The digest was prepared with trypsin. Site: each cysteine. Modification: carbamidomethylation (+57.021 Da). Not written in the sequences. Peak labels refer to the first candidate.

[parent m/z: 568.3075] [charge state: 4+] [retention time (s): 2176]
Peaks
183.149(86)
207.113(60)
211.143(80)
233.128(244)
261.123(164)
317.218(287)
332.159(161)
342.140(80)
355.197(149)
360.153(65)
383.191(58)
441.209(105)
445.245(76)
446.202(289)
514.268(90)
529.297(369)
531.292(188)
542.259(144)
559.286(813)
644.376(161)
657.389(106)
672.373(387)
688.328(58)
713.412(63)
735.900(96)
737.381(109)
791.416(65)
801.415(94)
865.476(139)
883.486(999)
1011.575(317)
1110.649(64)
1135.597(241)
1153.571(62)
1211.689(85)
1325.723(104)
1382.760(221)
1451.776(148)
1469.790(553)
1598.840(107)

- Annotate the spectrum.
  m/z 317.22: y3 +GIK
m/z 529.30: y5 +PN(+0.98)
m/z 657.39: y6 +K
m/z 883.49: y8 +PE
m/z 1011.58: y9 +K
m/z 1110.65: y10 +V
m/z 1211.69: y11 +T
m/z 1325.72: y12 +N
m/z 1382.76: y13 +G
m/z 1469.79: y14 +S
m/z 1598.84: y15 +E
m/z 211.14: b2 +IP
m/z 445.25: b4 +YA
m/z 559.29: b5 +N
m/z 672.37: b6 +L
m/z 801.42: b7 +E
m/z 865.48: y8-18
m/z 1451.78: y14-18
m/z 791.42: y15-17^2
m/z 542.26: b5-17
m/z 183.15: a2
m/z 531.29: a5
m/z 644.38: a6
m/z 1135.60: p^2
m/z 233.13: int(PY-28)
m/z 261.12: int(PY)
m/z 332.16: int(PYA)
m/z 355.20: int(KPE)
m/z 360.15: int(SGNT)
m/z 383.19: int(PN(+0.98)GI)
m/z 446.20: int(PYAN)
m/z 688.33: int(PYANLE)

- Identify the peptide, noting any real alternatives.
    IPYANLESGNTVKPEKPN(+0.98)GIK	near certain, 98%

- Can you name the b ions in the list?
  b2, b4, b5, b6 and b7.

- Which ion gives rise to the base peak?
  m/z 883.486 is labelled y8, which refers to the last 8 residues (PEKPNGIK), charge 1+.